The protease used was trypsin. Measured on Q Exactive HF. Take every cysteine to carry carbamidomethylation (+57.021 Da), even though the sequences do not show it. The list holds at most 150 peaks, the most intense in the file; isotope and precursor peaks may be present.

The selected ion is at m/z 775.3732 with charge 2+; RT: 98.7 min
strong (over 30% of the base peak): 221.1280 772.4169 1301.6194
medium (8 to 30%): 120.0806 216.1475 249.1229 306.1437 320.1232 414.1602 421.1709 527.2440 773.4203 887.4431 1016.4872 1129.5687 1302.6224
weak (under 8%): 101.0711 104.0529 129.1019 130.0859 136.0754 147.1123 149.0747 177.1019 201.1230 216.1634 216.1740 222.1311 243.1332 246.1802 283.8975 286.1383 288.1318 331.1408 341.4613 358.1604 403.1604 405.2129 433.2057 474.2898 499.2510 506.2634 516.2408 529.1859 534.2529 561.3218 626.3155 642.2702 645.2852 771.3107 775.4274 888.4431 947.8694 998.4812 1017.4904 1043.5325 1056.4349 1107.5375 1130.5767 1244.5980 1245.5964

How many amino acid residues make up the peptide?
14 residues in total.

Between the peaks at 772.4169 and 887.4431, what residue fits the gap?
A residue mass of 115.0269, that of aspartate (D), matches the observed gap of 115.0262.

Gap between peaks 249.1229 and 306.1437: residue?
The residue matching the gap of 57.0208 is glycine (G), residue mass 57.0215.

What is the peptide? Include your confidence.
- TFGDLEDPNSDIVK - secure

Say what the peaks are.
mz,ion
147.1123,y1
246.1802,y2
474.2898,y4
561.3218,y5
772.4169,y7
887.4431,y8
1016.4872,y9
1129.5687,y10
1244.5980,y11
1301.6194,y12
249.1229,b2
306.1437,b3
421.1709,b4
534.2529,b5
129.1019,y1-H2O
130.0859,y1-NH3
998.4812,y9-H2O
288.1318,b3-H2O
403.1604,b4-H2O
516.2408,b5-H2O
645.2852,b6-H2O
221.1280,a2
243.1332,int LE
286.1383,int GDL
320.1232,int FGD
358.1604,int DLE
414.1602,int DPNS
433.2057,int FGDL
527.2440,int PNSDI
626.3155,int PNSDIV
120.0806,immonium F
222.1311,a2 iso1
773.4203,y7 iso1
888.4431,y8 iso1
1017.4904,y9 iso1
1130.5767,y10 iso1
1245.5964,y11 iso1
1302.6224,y12 iso1

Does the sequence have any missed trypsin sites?
Zero.

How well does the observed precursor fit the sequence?
m/z calculated: 775.3727. Resulting error: +0.7 ppm.

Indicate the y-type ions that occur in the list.
y1, y2, y4, y5, y7, y8, y9, y10, y11 and y12.